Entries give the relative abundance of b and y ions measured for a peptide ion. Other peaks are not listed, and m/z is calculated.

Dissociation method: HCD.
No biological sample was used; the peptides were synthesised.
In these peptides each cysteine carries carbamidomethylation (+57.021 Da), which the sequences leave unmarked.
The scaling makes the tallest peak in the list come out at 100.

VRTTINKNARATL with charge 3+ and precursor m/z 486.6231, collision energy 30
-----
132.10 : 10% (y1);
233.15 : 3% (y2);
256.18 : 3% (b2);
387.24 : 17% (y7(2+));
407.25 : 5% (b7(2+));
444.26 : 14% (y8(2+));
458.27 : 65% (b4);
460.29 : 9% (y4);
464.27 : 13% (b8(2+));
531.32 : 47% (y5);
571.36 : 49% (b5);
577.84 : 3% (b10(2+));
601.85 : 3% (y11(2+));
613.36 : 4% (b11(2+));
645.37 : 100% (y6);
663.88 : 15% (b12(2+));
685.40 : 50% (b6);
773.46 : 16% (y7);
813.49 : 12% (b7);
887.51 : 12% (y8)
-----

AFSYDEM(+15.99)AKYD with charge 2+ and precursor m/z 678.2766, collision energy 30
-----
134.04 : 7% (y1);
219.11 : 100% (b2);
297.11 : 45% (y2);
306.14 : 40% (b3);
425.20 : 34% (y3);
444.18 : 2% (y7(2+));
496.24 : 20% (y4);
525.71 : 7% (y8(2+));
569.22 : 6% (y9(2+));
584.24 : 2% (b5);
642.76 : 4% (y10(2+));
643.28 : 17% (y5);
772.32 : 19% (y6);
860.31 : 3% (b7);
887.35 : 48% (y7);
931.35 : 4% (b8);
1050.41 : 31% (y8);
1059.45 : 4% (b9);
1137.44 : 76% (y9);
1284.51 : 2% (y10)
-----

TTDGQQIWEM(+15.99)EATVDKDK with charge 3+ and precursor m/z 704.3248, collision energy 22
-----
147.11 : 5% (y1);
203.10 : 31% (b2);
318.13 : 3% (b3);
631.27 : 3% (b6);
684.31 : 24% (y11(2+));
740.85 : 7% (y12(2+));
744.35 : 3% (b7);
804.88 : 12% (y13(2+));
868.91 : 5% (y14(2+));
897.42 : 21% (y15(2+));
954.94 : 100% (y16(2+));
1005.46 : 5% (y17(2+))
-----

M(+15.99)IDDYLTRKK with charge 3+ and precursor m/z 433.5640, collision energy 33
-----
147.11 : 43% (y1);
261.13 : 5% (b2);
266.68 : 3% (y4(2+));
275.21 : 9% (y2);
323.22 : 13% (y5(2+));
404.76 : 36% (y6(2+));
431.31 : 13% (y3);
462.27 : 21% (y7(2+));
491.18 : 5% (b4);
519.78 : 43% (y8(2+));
532.36 : 100% (y4);
576.32 : 7% (y9(2+));
645.44 : 53% (y5);
808.50 : 17% (y6);
923.53 : 9% (y7);
1038.56 : 8% (y8)
-----

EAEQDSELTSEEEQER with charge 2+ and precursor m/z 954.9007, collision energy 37
-----
175.12 : 35% (y1);
201.09 : 24% (b2);
304.16 : 8% (y2);
330.13 : 7% (b3);
432.22 : 22% (y3);
458.19 : 2% (b4);
561.26 : 24% (y4);
690.31 : 34% (y5);
819.35 : 20% (y6);
906.38 : 70% (y7);
1007.43 : 100% (y8);
1120.51 : 72% (y9);
1249.55 : 26% (y10);
1336.59 : 46% (y11);
1451.61 : 32% (y12);
1579.67 : 6% (y13)
-----

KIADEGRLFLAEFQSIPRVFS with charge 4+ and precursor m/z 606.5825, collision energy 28
-----
106.05 : 5% (y1);
253.12 : 2% (y2);
303.17 : 9% (y5(2+));
359.72 : 1% (y6(2+));
428.25 : 2% (b4);
448.58 : 1% (b12(3+));
467.26 : 1% (y8(2+));
497.60 : 2% (b13(3+));
515.79 : 2% (b9(2+));
540.29 : 1% (b14(3+));
557.29 : 2% (b5);
569.30 : 8% (b15(3+));
572.33 : 7% (b10(2+));
605.34 : 100% (y5);
607.00 : 7% (b16(3+));
607.85 : 15% (b11(2+));
672.37 : 71% (b12(2+));
691.38 : 2% (b18(3+));
718.42 : 7% (y6);
724.40 : 6% (b19(3+));
745.90 : 23% (b13(2+));
773.43 : 4% (b20(3+));
805.46 : 25% (y7);
809.93 : 10% (b14(2+));
853.45 : 19% (b15(2+));
933.52 : 2% (y8)
-----

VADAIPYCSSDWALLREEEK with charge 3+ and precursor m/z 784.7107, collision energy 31
-----
147.11 : 2% (y1);
171.11 : 12% (b2);
276.16 : 4% (y2);
286.14 : 29% (b3);
357.18 : 36% (b4);
470.26 : 8% (b5);
534.24 : 1% (y4);
690.34 : 6% (y5);
731.86 : 1% (y12(2+));
803.43 : 8% (y6);
811.88 : 14% (y13(2+));
893.41 : 7% (y14(2+));
916.51 : 6% (y7);
941.94 : 100% (y15(2+));
987.55 : 5% (y8);
998.48 : 5% (y16(2+));
1091.51 : 1% (y18(2+));
1173.63 : 11% (y9);
1288.65 : 4% (y10);
1375.69 : 1% (y11);
1462.72 : 5% (y12)
-----

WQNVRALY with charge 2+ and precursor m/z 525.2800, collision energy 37
-----
182.08 : 55% (y1);
295.17 : 5% (y2);
315.15 : 7% (b2);
522.30 : 14% (y4);
621.37 : 19% (y5);
684.36 : 4% (b5);
735.41 : 100% (y6);
755.39 : 9% (b6);
863.47 : 68% (y7);
868.48 : 3% (b7)
-----

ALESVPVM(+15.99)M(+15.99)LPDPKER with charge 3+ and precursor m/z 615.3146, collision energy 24
-----
185.13 : 13% (b2);
265.16 : 2% (y4(2+));
314.17 : 4% (b3);
401.20 : 3% (b4);
500.27 : 4% (b5);
529.31 : 10% (y4);
574.78 : 3% (y9(2+));
624.31 : 2% (y10(2+));
672.84 : 100% (y11(2+));
722.37 : 6% (y12(2+));
741.39 : 4% (y6);
765.89 : 12% (y13(2+));
830.41 : 16% (y14(2+))
-----

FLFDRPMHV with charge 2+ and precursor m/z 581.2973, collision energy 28
-----
255.15 : 17% (y2);
261.16 : 27% (b2);
320.17 : 1% (y5(2+));
408.23 : 1% (b3);
451.22 : 19% (y7(2+));
483.24 : 5% (y4);
507.76 : 23% (y8(2+));
522.76 : 28% (b8(2+));
523.26 : 18% (b4);
639.34 : 13% (y5);
679.36 : 7% (b5);
754.37 : 19% (y6);
901.43 : 100% (y7);
907.45 : 38% (b7);
1014.52 : 15% (y8);
1044.51 : 4% (b8)
-----

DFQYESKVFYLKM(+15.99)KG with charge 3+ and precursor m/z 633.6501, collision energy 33
-----
204.13 : 42% (y2);
240.14 : 6% (y4(2+));
263.10 : 71% (b2);
296.68 : 6% (y5(2+));
351.17 : 53% (y3);
378.21 : 8% (y6(2+));
391.16 : 40% (b3);
449.70 : 5% (b7(2+));
451.74 : 12% (y7(2+));
479.26 : 41% (y4);
501.28 : 8% (y8(2+));
554.22 : 9% (b4);
565.33 : 11% (y9(2+));
592.35 : 36% (y5);
608.84 : 42% (y10(2+));
673.36 : 35% (y11(2+));
683.27 : 7% (b5);
754.89 : 95% (y12(2+));
755.41 : 100% (y6);
770.30 : 4% (b6);
818.92 : 32% (y13(2+));
902.48 : 33% (y7);
997.46 : 13% (b8);
1001.55 : 15% (y8);
1216.68 : 6% (y10)
-----

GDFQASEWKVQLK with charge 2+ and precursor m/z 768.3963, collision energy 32
-----
147.11 : 32% (y1);
173.06 : 5% (b2);
260.20 : 31% (y2);
320.12 : 35% (b3);
388.26 : 25% (y3);
448.18 : 15% (b4);
487.32 : 44% (y4);
519.22 : 21% (b5);
544.81 : 11% (y9(2+));
608.84 : 12% (y10(2+));
615.42 : 33% (y5);
682.37 : 31% (y11(2+));
735.29 : 4% (b7);
739.89 : 4% (y12(2+));
801.50 : 43% (y6);
921.37 : 14% (b8);
930.54 : 27% (y7);
1017.57 : 98% (y8);
1088.61 : 100% (y9);
1148.54 : 25% (b10);
1216.67 : 14% (y10);
1276.60 : 16% (b11);
1389.68 : 4% (b12)
-----

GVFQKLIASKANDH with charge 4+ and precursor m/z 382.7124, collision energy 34
-----
156.08 : 100% (y1);
157.10 : 27% (b2);
271.10 : 27% (y2);
292.64 : 14% (y5(2+));
304.17 : 3% (b3);
336.16 : 23% (y6(2+));
371.68 : 32% (y7(2+));
385.15 : 27% (y3);
428.22 : 13% (y8(2+));
432.22 : 2% (b4);
456.18 : 73% (y4);
457.92 : 5% (y12(3+));
458.26 : 4% (b13(3+));
484.76 : 7% (y9(2+));
548.81 : 10% (y10(2+));
584.28 : 16% (y5);
671.31 : 27% (y6);
673.40 : 4% (b6);
742.35 : 32% (y7);
855.43 : 17% (y8);
968.52 : 7% (y9)
-----